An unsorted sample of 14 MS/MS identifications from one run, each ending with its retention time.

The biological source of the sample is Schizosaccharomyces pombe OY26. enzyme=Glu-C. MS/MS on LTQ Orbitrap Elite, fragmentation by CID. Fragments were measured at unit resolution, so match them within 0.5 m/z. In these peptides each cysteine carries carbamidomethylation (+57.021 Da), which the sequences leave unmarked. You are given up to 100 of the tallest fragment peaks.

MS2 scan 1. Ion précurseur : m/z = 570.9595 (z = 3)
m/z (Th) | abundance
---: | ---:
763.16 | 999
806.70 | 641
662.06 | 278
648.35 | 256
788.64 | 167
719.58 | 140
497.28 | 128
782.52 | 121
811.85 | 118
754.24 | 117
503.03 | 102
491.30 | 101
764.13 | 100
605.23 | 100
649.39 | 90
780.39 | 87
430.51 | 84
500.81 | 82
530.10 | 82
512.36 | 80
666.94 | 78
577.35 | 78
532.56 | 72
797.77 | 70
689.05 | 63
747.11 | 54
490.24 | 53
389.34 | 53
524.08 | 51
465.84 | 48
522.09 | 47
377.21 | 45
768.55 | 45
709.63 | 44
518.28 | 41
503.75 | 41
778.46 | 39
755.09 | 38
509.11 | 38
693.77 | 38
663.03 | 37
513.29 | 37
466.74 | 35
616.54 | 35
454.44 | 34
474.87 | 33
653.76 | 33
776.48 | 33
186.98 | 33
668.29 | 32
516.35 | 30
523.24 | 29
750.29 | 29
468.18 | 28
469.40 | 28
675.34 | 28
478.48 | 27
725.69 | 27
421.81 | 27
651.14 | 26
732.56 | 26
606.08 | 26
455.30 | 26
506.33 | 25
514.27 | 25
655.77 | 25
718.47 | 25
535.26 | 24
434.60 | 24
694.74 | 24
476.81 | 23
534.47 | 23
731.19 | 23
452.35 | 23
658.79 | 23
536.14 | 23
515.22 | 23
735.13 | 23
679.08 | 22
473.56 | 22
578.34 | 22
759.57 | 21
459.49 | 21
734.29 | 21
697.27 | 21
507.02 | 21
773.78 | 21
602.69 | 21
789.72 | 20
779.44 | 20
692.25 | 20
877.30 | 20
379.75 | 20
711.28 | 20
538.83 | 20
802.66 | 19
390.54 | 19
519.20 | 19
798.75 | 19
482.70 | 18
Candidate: VSSDIRNYQASLTKE
Confidence: very high
Fragment annotation:
763.16 y13++
806.70 y14++
662.06 y11++
648.35 y6
719.58 y12++
782.52 b14++
605.23 y10++
649.39 y6 isotope
577.35 y5
490.24 y4
377.21 y3
776.48 y7
578.34 y5 isotope
Elution time: 63.1 minutes

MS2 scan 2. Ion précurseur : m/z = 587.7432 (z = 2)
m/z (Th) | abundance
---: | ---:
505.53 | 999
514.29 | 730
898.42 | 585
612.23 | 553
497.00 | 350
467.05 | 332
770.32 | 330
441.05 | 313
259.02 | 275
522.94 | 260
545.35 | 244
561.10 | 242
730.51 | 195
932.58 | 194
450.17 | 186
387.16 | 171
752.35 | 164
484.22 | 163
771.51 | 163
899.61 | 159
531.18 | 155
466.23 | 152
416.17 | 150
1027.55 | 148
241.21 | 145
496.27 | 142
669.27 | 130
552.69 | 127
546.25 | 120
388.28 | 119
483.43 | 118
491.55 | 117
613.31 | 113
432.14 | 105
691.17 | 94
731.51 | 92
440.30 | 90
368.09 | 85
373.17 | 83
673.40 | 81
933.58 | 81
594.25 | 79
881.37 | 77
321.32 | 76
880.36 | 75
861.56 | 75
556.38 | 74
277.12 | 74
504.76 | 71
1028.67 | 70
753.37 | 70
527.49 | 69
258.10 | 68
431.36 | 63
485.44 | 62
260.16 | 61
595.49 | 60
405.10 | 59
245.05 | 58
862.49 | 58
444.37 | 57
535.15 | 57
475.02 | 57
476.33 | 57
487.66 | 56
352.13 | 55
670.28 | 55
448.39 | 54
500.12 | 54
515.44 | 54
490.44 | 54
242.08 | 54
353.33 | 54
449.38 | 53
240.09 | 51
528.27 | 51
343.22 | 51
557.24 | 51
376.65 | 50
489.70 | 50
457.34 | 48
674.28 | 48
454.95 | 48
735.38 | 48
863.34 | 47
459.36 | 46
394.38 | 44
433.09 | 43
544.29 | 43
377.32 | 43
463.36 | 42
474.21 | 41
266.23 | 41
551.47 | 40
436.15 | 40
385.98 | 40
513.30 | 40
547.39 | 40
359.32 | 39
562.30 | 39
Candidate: AGHSMQGTQEE
Confidence: very high
Fragment annotation:
514.29 b10++
898.42 b9
612.23 b6
770.32 b8
387.16 y3-H2O
752.35 b8-H2O
484.22 b5
771.51 b8 isotope
899.61 b9 isotope
466.23 b5-H2O
1027.55 b10
669.27 b7
613.31 b6 isotope
691.17 y6
594.25 b6-H2O
881.37 b9-NH3
880.36 b9-H2O
277.12 y2
1028.67 b10 isotope
405.10 y3
670.28 b7 isotope
266.23 b3
Elution time: 31.9 minutes

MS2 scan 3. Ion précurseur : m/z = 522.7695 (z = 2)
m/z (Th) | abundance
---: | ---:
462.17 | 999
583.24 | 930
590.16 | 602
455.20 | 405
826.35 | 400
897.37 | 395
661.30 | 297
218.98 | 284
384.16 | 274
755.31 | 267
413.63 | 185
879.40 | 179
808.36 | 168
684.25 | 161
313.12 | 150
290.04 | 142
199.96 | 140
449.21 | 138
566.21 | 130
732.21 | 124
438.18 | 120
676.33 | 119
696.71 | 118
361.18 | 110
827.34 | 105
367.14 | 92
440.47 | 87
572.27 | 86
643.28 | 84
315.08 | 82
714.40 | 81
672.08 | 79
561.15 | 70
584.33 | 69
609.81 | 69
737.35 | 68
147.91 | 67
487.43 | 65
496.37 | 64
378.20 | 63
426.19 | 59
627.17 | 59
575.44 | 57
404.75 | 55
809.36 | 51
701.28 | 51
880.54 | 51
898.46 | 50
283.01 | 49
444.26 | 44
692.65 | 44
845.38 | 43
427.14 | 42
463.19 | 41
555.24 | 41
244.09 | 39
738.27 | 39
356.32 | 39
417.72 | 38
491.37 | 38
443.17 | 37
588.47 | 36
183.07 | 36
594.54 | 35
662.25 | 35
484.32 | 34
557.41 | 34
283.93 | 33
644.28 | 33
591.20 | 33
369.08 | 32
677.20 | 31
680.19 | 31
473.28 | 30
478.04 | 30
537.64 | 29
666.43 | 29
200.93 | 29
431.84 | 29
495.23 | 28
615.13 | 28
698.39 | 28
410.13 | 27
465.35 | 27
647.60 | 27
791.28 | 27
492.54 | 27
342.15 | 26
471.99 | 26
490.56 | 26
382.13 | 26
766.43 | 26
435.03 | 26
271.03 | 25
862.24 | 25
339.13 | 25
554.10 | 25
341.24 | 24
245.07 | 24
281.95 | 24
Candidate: AQLAAQTAAAE
Confidence: very high
Fragment annotation:
462.17 y5
583.24 b6
590.16 y6
455.20 b5
826.35 b9
897.37 b10
661.30 y7
218.98 y2
384.16 b4
755.31 b8
879.40 b10-H2O
808.36 b9-H2O
684.25 b7
313.12 b3
290.04 y3
199.96 b2
566.21 b6-NH3
732.21 y8
438.18 b5-NH3
361.18 y4
367.14 b4-NH3
572.27 y6-H2O
643.28 y7-H2O
584.33 b6 isotope
737.35 b8-H2O
147.91 y1
880.54 b10-H2O isotope
898.46 b10 isotope
845.38 y9
463.19 y5 isotope
183.07 b2-NH3
662.25 y7 isotope
591.20 y6 isotope
Elution time: 56.2 minutes

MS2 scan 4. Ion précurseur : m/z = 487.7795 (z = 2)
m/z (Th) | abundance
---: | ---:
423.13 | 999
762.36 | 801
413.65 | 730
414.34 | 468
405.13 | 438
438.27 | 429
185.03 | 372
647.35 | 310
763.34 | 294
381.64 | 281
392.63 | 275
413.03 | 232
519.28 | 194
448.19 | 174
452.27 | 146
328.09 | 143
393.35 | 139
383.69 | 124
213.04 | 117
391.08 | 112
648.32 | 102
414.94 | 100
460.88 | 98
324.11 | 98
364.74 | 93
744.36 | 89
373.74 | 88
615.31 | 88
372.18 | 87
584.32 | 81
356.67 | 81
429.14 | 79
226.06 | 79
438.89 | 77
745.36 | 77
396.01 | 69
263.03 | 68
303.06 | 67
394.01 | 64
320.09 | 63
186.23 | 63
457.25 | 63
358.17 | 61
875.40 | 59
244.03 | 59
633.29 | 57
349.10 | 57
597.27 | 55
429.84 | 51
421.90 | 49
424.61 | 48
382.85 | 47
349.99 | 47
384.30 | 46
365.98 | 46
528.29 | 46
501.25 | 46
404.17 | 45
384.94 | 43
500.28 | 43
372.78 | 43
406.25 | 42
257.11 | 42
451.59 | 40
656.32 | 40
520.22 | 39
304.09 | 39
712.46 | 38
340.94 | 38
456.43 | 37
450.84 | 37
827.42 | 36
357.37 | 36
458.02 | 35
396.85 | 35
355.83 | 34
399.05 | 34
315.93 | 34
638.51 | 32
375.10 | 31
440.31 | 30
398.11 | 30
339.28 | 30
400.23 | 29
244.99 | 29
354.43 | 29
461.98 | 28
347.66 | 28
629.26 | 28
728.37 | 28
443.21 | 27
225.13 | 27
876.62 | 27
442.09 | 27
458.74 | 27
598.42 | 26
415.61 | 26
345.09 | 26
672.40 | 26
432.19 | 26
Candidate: VIDKKKDE
Confidence: very high
Fragment annotation:
762.36 y6
414.34 b7++
438.27 y7++
185.03 a2
647.35 y5
763.34 y6 isotope
381.64 y6++
519.28 y4
328.09 b3
213.04 b2
391.08 y3
648.32 y5 isotope
324.11 y5++
744.36 y6-H2O
584.32 b5
356.67 b6++
263.03 y2
875.40 y7
501.25 y4-H2O
520.22 y4 isotope
712.46 b6
827.42 b7
629.26 y5-H2O
Elution time: 23.3 minutes

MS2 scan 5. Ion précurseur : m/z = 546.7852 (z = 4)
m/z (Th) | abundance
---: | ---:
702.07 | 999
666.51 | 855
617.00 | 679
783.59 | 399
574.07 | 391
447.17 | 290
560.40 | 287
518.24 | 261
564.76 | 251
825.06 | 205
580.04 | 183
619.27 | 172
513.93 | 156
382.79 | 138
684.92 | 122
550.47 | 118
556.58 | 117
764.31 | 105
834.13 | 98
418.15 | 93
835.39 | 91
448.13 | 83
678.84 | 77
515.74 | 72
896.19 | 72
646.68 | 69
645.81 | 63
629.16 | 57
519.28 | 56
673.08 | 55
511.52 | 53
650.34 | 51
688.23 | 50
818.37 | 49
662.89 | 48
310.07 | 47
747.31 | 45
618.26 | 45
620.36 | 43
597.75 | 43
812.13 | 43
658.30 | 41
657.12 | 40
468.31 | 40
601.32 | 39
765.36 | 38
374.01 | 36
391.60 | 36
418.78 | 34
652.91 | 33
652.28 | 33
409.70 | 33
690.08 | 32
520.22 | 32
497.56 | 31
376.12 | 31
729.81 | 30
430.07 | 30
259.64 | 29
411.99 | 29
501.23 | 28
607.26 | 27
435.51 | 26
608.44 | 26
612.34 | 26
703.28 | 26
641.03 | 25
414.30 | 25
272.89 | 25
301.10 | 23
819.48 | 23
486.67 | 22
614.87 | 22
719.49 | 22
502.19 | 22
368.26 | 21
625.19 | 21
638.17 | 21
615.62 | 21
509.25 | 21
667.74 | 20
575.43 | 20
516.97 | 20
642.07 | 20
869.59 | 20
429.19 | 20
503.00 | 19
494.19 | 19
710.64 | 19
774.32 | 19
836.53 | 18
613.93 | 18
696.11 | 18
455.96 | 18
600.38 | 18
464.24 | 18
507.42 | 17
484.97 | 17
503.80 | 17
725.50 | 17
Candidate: WGYSRRVVDLVAYTAAKDN
Confidence: very high
Fragment annotation:
702.07 b12++
666.51 b11++
617.00 b10++
783.59 b13++
447.17 y4
560.40 b9++
518.24 y5
825.06 b14-H2O++
580.04 b15+++
619.27 y6
684.92 b18+++
556.58 b14+++
764.31 y7-H2O
834.13 b14++
835.39 y8-H2O
448.13 y4 isotope
519.28 y5 isotope
650.34 b5
620.36 y6 isotope
376.12 y3
836.53 y8-H2O isotope
Elution time: 81.1 minutes

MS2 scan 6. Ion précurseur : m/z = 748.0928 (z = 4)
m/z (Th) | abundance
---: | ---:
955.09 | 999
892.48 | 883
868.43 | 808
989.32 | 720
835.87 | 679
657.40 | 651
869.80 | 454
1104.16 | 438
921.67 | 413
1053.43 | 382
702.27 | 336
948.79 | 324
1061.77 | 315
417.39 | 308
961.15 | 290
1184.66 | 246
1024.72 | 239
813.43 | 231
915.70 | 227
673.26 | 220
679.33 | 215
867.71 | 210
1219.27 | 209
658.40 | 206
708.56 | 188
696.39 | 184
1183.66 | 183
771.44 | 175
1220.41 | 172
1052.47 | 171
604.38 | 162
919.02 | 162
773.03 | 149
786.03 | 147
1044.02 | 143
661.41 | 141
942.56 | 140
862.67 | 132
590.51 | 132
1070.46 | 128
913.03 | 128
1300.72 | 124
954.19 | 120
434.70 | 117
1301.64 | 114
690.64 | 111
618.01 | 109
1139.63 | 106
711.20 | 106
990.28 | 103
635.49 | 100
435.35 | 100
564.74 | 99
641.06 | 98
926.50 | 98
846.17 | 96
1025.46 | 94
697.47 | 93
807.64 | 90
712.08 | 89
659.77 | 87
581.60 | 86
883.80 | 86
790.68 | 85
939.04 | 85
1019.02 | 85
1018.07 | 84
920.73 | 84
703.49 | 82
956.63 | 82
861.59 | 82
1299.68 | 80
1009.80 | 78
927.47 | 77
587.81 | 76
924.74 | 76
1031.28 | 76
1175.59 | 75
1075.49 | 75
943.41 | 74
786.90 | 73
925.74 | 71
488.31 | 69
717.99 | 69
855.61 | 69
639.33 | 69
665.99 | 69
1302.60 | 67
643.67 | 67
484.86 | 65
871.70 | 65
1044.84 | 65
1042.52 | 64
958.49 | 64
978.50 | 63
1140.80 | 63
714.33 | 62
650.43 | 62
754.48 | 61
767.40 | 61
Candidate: KTCYACGTAGHLVRDCPSSPNPRQGAE
Confidence: very high
Fragment annotation:
868.43 y8
989.32 y18++
835.87 y15++
657.40 y6
1061.77 b19++
1024.72 y19++
1219.27 y23++
658.40 y6 isotope
1183.66 y22++
771.44 y7
1052.47 b10-H2O or b19-H2O++
604.38 b11++
786.03 y14++
1070.46 b10
1300.72 y24++
1139.63 y11
846.17 b15++
1025.46 y10-NH3
1018.07 b18++
1299.68 y12
639.33 y6-H2O
1042.52 y10
1140.80 y11 isotope
Elution time: 50.0 minutes

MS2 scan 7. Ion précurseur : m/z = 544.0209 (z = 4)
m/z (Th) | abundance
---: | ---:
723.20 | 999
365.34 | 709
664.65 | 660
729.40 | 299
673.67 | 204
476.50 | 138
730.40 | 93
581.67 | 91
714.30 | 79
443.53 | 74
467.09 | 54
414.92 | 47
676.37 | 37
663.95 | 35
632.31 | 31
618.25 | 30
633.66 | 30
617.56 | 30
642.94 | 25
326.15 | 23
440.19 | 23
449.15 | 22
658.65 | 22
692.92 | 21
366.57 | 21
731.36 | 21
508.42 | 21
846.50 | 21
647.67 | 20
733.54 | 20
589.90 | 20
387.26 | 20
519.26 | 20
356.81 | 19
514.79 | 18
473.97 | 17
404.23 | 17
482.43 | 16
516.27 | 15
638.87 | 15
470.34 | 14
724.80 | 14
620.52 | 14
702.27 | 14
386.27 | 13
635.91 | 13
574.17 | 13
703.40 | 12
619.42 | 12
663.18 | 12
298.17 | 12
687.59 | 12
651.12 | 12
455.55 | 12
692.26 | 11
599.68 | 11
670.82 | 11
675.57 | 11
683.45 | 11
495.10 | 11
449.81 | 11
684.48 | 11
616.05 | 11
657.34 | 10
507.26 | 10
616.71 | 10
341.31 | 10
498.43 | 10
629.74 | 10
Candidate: MRKAMDAIEDPSVPLDQKE
Confidence: very high
Fragment annotation:
723.20 b13++
365.34 y6++
664.65 b12-H2O++ or b12-NH3++
729.40 y6
673.67 b12++
476.50 b13-H2O+++
730.40 y6 isotope
581.67 b10++
632.31 y5
618.25 b5
619.42 b5 isotope
Elution time: 67.8 minutes

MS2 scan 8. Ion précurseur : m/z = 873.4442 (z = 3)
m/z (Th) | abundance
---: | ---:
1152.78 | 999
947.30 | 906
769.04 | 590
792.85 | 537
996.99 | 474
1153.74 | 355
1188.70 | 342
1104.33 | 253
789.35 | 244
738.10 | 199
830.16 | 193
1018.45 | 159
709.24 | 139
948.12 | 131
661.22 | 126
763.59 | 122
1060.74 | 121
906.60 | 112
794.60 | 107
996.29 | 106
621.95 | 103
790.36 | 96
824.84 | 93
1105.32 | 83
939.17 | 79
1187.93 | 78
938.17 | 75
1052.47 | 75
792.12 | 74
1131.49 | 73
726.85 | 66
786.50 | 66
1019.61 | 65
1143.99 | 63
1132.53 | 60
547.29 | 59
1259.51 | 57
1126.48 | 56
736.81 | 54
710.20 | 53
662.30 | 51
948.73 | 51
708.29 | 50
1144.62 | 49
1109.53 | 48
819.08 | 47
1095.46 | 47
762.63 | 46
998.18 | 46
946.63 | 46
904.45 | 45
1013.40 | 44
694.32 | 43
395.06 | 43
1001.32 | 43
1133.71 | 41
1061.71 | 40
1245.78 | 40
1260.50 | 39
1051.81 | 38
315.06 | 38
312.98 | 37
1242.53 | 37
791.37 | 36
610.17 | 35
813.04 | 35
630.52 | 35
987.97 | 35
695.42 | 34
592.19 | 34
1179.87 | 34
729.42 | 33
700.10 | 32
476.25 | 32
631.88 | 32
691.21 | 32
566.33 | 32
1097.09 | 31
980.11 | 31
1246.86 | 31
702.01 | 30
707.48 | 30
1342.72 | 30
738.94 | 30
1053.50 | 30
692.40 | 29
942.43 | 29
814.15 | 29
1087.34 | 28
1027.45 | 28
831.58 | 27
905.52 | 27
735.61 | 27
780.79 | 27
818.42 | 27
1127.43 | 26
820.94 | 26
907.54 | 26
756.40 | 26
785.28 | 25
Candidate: QDAPSQVFSAISKQLNDKNATARE
Confidence: very high
Fragment annotation:
1152.78 y21++
947.30 y17++
769.04 y21+++
996.99 y18++
1104.33 y20++
789.35 y7
738.10 y13++
830.16 y15++
1018.45 y9
709.24 b7-NH3 or b20-H2O+++
661.22 y6
1060.74 y19++
906.60 b17-H2O++
794.60 y14++
790.36 y7 isotope
824.84 y23-H2O+++ or b23+++
1131.49 y10
1019.61 y9 isotope
1132.53 y10 isotope
547.29 y5
1259.51 y11
662.30 y6 isotope
708.29 b7-H2O
1144.62 b11
904.45 y8
1260.50 y11 isotope
315.06 b3
476.25 y4
942.43 b9-H2O
905.52 y8 isotope
Elution time: 86.1 minutes

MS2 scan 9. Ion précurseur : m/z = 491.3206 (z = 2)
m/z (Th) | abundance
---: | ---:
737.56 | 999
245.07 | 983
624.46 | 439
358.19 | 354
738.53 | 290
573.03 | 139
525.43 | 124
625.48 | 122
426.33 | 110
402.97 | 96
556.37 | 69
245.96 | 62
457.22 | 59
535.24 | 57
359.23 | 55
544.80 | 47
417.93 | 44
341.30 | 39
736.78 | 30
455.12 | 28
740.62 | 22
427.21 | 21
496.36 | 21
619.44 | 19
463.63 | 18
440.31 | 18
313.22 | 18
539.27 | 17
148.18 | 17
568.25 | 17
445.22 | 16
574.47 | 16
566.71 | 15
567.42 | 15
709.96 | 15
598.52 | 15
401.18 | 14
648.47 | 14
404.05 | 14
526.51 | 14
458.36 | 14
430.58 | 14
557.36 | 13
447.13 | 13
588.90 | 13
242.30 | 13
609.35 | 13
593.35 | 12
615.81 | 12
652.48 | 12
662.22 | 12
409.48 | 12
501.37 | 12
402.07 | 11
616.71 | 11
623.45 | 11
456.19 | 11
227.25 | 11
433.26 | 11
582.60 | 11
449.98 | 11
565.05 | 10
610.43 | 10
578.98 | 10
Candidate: LKAIVVIPE
Confidence: very high
Fragment annotation:
737.56 b7
245.07 y2
624.46 b6
358.19 y3
738.53 b7 isotope
525.43 b5
625.48 b6 isotope
426.33 b4
556.37 y5
457.22 y4
359.23 y3 isotope
417.93 b8++
740.62 y7
427.21 b4 isotope
526.51 b5 isotope
458.36 y4 isotope
557.36 y5 isotope
Elution time: 84.1 minutes

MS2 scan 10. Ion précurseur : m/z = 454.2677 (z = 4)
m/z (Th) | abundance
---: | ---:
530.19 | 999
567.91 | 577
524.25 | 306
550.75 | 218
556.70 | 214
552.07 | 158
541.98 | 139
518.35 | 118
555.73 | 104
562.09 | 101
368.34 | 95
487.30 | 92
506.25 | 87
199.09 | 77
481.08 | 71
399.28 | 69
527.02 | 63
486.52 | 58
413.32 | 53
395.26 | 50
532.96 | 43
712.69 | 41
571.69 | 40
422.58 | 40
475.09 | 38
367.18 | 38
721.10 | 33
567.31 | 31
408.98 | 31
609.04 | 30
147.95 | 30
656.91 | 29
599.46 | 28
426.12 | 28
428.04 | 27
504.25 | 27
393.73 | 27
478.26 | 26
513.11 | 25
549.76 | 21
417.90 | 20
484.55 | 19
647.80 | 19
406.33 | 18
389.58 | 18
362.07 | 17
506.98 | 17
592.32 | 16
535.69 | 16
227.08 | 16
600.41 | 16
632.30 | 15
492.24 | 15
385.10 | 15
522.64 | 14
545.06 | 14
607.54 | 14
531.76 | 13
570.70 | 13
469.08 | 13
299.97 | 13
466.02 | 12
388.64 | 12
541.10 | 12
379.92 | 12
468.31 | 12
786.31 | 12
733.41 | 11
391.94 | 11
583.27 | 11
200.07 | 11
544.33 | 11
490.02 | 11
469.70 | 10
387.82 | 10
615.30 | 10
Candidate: LIEKIDRRSGKKIEE
Confidence: very high
Fragment annotation:
530.19 y13+++
567.91 y14+++
524.25 y13-H2O+++
556.70 b9++ or b14+++
552.07 y9++
518.35 y4
368.34 y9+++
487.30 y12+++
199.09 a2
147.95 y1
Elution time: 39.3 minutes

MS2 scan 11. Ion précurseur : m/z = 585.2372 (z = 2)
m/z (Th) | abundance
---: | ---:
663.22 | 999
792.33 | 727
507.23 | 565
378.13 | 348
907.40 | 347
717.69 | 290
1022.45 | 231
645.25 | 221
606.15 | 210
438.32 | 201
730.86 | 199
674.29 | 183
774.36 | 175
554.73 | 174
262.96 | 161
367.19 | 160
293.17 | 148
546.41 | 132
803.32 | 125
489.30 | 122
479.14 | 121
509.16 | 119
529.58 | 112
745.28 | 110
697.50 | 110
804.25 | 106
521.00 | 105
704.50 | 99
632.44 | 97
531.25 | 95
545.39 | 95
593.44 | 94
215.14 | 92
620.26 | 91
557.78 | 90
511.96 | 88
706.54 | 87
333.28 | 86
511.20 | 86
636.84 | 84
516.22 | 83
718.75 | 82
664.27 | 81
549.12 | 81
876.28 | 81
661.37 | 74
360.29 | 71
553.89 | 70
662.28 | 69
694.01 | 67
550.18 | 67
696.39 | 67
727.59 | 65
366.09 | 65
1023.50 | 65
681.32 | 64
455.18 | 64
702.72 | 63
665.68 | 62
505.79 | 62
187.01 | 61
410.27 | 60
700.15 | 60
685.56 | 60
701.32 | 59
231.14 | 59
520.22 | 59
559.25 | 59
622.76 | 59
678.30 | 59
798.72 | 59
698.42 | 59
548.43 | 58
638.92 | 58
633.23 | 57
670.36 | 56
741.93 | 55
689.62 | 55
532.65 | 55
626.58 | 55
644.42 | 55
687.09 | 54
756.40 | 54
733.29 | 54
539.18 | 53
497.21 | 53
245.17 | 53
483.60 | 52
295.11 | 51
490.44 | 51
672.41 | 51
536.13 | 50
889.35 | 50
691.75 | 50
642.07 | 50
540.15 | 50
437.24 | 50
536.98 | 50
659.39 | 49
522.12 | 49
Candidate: TLYEGPMDDE
Confidence: very high
Fragment annotation:
663.22 y6
792.33 y7 or b7
507.23 b4
378.13 y3
907.40 b8
1022.45 b9
645.25 y6-H2O
606.15 y5
774.36 b7-H2O
262.96 y2
489.30 b4-H2O
509.16 y4
215.14 b2
664.27 y6 isotope
661.37 b6
1023.50 b9 isotope
245.17 y2-H2O
490.44 b4-H2O isotope
889.35 b8-H2O
Elution time: 81.9 minutes

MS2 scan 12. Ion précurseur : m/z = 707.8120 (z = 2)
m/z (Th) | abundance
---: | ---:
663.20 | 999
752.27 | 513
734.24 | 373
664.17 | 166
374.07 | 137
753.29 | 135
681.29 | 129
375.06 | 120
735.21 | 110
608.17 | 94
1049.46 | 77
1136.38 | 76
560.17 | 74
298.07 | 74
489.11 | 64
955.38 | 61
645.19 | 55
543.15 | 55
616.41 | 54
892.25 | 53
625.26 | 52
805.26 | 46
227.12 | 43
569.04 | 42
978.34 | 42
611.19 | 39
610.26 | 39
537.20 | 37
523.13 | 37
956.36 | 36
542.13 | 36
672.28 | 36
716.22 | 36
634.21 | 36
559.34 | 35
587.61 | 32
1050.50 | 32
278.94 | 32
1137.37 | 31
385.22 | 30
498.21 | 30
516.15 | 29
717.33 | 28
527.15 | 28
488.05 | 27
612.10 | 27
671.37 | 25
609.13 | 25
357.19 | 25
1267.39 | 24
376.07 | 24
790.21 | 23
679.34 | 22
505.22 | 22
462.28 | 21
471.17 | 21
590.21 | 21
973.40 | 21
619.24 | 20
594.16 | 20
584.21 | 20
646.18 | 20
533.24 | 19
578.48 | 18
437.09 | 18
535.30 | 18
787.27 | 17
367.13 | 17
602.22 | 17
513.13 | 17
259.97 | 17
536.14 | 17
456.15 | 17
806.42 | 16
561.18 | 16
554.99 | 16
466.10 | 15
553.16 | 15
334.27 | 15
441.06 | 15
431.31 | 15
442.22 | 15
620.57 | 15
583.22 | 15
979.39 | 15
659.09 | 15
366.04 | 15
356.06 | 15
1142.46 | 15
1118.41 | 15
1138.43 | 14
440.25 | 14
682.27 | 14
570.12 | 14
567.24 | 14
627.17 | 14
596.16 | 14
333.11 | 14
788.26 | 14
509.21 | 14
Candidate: GSKSYSAAPEASME
Confidence: very high
Fragment annotation:
663.20 y6
752.27 b8
734.24 y7
664.17 y6 isotope
753.29 b8 isotope
681.29 b7
735.21 y7 isotope
1049.46 b11
1136.38 b12
645.19 y6-H2O
892.25 y9
805.26 y8
978.34 b10
610.26 b6
523.13 b5
716.22 y7-H2O
1050.50 b11 isotope
278.94 y2
1137.37 b12 isotope
1267.39 b13
679.34 y13++
505.22 b5-H2O
646.18 y6-H2O isotope
806.42 y8 isotope
979.39 b10 isotope
682.27 b7 isotope
Elution time: 52.3 minutes

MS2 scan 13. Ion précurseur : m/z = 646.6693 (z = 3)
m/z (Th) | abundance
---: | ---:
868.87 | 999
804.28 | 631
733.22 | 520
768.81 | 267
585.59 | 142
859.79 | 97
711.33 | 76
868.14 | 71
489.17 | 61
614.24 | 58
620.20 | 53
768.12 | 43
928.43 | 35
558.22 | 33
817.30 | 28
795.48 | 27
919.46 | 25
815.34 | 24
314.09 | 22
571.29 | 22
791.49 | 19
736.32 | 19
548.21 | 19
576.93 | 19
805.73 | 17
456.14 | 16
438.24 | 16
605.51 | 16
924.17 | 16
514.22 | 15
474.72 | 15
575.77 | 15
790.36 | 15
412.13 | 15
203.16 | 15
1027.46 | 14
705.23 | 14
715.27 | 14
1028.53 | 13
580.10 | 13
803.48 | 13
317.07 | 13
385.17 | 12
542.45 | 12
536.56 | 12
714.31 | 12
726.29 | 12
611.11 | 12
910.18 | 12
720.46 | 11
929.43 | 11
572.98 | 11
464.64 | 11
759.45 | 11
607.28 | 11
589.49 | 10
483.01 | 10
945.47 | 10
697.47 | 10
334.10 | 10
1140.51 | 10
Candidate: TTEAAPNLLVLTRHGESE
Confidence: very high
Fragment annotation:
868.87 y16++
804.28 y15++
733.22 y13++
768.81 y14++
859.79 y16-H2O++ or y16-NH3++
489.17 y13+++
928.43 y8
558.22 y5
919.46 y17++
815.34 y7
314.09 b3-H2O
571.29 b6
929.43 y8 isotope
Elution time: 77.7 minutes

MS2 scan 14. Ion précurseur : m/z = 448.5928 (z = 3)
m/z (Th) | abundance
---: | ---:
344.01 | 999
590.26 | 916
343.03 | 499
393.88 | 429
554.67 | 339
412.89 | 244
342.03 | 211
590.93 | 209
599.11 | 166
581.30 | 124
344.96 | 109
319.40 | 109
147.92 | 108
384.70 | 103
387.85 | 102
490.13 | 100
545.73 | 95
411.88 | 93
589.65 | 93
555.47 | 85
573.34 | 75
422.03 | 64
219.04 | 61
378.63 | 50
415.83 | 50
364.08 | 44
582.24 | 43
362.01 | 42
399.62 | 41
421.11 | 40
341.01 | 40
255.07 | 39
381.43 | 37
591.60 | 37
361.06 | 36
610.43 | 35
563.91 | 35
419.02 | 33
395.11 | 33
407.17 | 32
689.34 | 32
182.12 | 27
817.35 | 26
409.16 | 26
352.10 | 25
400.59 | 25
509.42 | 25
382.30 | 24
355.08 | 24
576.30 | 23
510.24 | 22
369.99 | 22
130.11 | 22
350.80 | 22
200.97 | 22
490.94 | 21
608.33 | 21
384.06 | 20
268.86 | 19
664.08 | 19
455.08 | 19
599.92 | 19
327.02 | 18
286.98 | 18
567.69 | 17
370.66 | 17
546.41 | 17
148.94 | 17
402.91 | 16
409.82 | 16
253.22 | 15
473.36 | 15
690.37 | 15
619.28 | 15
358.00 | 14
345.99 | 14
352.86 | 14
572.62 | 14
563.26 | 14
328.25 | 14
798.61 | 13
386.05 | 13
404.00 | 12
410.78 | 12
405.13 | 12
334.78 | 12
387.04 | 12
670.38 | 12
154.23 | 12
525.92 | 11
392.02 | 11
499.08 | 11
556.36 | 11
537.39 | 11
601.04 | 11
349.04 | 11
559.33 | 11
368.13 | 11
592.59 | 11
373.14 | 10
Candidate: QAAKKKAKAAEAE
Confidence: very high
Fragment annotation:
590.26 b12-H2O++ or b12-NH3++
554.67 b11-H2O++ or b11-NH3++
599.11 b12++
319.40 b6-H2O++
147.92 y1
490.13 y5
219.04 y2
689.34 y7
182.12 b2-H2O
817.35 y8
409.16 y8++
490.94 y5 isotope
608.33 y12++
690.37 y7 isotope
Elution time: 22.7 minutes